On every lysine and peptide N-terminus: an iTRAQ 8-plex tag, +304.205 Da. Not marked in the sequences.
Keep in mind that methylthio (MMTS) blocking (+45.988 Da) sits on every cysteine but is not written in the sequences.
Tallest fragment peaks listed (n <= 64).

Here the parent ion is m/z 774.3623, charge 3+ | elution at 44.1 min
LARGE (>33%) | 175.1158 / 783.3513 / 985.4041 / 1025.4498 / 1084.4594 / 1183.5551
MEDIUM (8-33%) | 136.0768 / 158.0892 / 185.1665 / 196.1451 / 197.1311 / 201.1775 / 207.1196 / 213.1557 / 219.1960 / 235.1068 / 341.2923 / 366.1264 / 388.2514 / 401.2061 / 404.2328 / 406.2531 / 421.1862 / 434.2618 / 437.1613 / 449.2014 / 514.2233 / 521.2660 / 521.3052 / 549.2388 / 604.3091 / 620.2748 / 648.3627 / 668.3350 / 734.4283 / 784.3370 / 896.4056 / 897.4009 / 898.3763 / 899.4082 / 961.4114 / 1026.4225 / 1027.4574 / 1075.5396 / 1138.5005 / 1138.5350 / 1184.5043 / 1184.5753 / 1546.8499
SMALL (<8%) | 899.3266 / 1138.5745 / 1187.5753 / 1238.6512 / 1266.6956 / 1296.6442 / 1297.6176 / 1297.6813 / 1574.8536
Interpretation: TDM[+15.9949]DNQIVVSDYAQMDR
Est. probability: 99%
Next best: nothing close
Mods: oxidation on M3 | Calculated monoisotopic mass: 2320.0618 Da | Share of listed intensity explained: 56% | Backbone bonds with an ion: 13 of 16 | Protein's organism: Homo sapiens | Precursor neutral mass: 2320.065 Da
Ions assigned: 136.08 (Y immonium), 175.12 (y1), 235.11 (internal YA), 366.13 (internal SDY), 401.21 (internal VVSD), 406.25 (b1), 421.19 (y3), 549.24 (y4), 620.27 (y5), 668.34 (b3), 783.35 (b4), 897.40 (b5), 898.38 (y7), 985.40 (y8), 1025.45 (b6), 1084.46 (y9), 1138.54 (b7), 1183.56 (y10), 1296.64 (y11)

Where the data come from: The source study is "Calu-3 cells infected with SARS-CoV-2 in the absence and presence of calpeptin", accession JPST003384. The sample was taken from Homo sapiens. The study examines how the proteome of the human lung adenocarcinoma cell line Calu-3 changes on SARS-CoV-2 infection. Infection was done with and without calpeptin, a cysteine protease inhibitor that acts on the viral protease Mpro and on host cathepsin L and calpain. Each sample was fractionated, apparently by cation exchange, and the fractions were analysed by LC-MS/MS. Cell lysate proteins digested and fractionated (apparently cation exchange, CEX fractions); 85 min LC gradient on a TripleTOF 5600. Conditions of this sample: strain: Calu-3; material: cells. Proteins were subjected to digestion with trypsin. Measurements were performed with TripleTOF 5600 as the instrument.